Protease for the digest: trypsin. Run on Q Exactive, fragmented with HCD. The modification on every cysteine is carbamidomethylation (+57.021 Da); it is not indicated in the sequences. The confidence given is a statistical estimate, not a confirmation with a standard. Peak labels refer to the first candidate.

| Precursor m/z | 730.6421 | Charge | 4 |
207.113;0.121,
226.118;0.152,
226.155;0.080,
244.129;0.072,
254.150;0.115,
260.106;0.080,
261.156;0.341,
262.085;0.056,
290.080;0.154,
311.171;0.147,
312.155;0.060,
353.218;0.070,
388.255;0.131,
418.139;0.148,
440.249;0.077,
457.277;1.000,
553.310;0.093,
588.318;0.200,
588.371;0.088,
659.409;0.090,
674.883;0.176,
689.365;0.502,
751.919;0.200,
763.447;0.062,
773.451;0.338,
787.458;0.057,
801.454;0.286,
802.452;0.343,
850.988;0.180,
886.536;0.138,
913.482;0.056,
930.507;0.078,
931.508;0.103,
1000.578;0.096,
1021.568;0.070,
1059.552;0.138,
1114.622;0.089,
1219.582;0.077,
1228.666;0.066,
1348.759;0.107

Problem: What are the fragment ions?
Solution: 226.12 internal PQ; 226.16 internal KP; 244.13 y2-NH3; 254.15 internal PGV; 260.11 internal VC; 261.16 y2; 262.09 internal CE-CO; 290.08 internal CE; 311.17 b3-NH3; 353.22 internal PGVV; 418.14 internal CEQ; 440.25 y4-NH3; 457.28 y4; 553.31 b5; 588.32 y5; 674.88 b12²⁺; 689.37 y6; 751.92 b14²⁺; 763.45 b7; 801.45 b15²⁺; 802.45 y7; 850.99 b16²⁺; 913.48 y8-NH3; 930.51 y8; 1059.55 y9; 1219.58 y10; 1348.76 b12

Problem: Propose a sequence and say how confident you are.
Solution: AQKPQPIKVETQPGVVCEQITMPVNK, almost certain

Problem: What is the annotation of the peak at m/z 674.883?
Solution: m/z 674.883 is assigned as b12²⁺, that is, the first 12 residues (AQKPQPIKVETQ), charge 2+.

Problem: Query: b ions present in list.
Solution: b5, b7, b12, b14, b15 and b16.

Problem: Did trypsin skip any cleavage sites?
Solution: The count is 1, after K8.